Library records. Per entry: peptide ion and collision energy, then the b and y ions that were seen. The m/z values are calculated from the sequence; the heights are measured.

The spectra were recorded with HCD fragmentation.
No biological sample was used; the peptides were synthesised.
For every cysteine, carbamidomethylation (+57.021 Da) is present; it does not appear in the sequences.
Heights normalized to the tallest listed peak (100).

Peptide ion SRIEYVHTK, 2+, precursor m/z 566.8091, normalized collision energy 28
> 147.11|58 y1
> 248.16|68 y2
> 357.22|5 b3
> 385.22|21 y3
> 443.23|67 b7++
> 486.27|15 b4
> 493.76|93 b8++
> 649.33|11 b5
> 748.40|100 b6
> 885.46|85 b7
> 889.48|8 y7
> 986.51|16 b8

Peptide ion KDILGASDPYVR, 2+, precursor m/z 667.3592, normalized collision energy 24
> 175.12|5 y1
> 244.13|12 b2
> 357.21|18 b3
> 470.30|21 b4
> 489.26|1 y9++
> 527.32|5 b5
> 534.30|100 y4
> 545.80|2 y10++
> 598.36|8 b6
> 649.33|4 y5
> 685.39|3 b7
> 736.36|12 y6
> 800.41|66 b8
> 807.40|8 y7
> 864.42|46 y8
> 977.51|21 y9
> 1060.53|1 b10
> 1090.59|9 y10
> 1159.60|3 b11
> 1205.62|14 y11

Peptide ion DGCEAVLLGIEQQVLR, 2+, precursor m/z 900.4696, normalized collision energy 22
> 175.12|19 y1
> 288.20|11 y2
> 387.27|7 y3
> 515.33|8 y4
> 533.17|17 b5
> 632.23|29 b6
> 643.39|10 y5
> 745.32|31 b7
> 772.43|23 y6
> 858.40|50 b8
> 915.42|18 b9
> 942.54|100 y8
> 1055.62|35 y9
> 1168.70|37 y10
> 1267.77|10 y11

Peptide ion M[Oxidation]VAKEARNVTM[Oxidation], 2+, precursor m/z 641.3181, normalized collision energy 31
> 166.05|46 y1
> 247.11|93 b2
> 267.10|67 y2
> 318.15|76 b3
> 458.74|10 b8++
> 482.75|28 y8++
> 508.27|24 b9++
> 518.27|65 y9++
> 558.80|64 b10++
> 567.80|32 y10++
> 575.29|17 b5
> 636.31|15 y5
> 707.35|64 y6
> 836.39|100 y7
> 964.49|75 y8
> 1015.54|25 b9
> 1035.53|91 y9
> 1116.58|8 b10
> 1134.59|9 y10

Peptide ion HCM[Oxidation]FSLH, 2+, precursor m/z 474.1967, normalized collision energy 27
> 156.08|100 y1
> 269.16|7 y2
> 298.10|20 b2
> 340.12|2 b5++
> 356.19|4 y3
> 405.67|4 y6++
> 445.13|3 b3
> 503.26|4 y4
> 592.20|5 b4
> 650.30|8 y5
> 679.23|9 b5
> 792.32|25 b6
> 810.33|21 y6

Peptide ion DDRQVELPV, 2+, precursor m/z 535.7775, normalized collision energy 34
> 118.09|1 y1
> 215.14|100 y2
> 231.06|1 b2
> 258.11|1 b4++
> 307.65|1 b5++
> 328.22|3 y3
> 372.17|2 b6++
> 387.16|2 b3
> 428.71|1 b7++
> 477.24|1 b8++
> 515.22|2 b4
> 614.29|3 b5
> 743.33|29 b6
> 856.42|23 b7

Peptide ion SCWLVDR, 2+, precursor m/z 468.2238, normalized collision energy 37
> 175.12|70 y1
> 248.07|43 b2
> 290.15|15 y2
> 389.21|40 y3
> 424.71|1 y6++
> 434.15|4 b3
> 502.30|73 y4
> 547.23|1 b4
> 688.38|100 y5
> 848.41|2 y6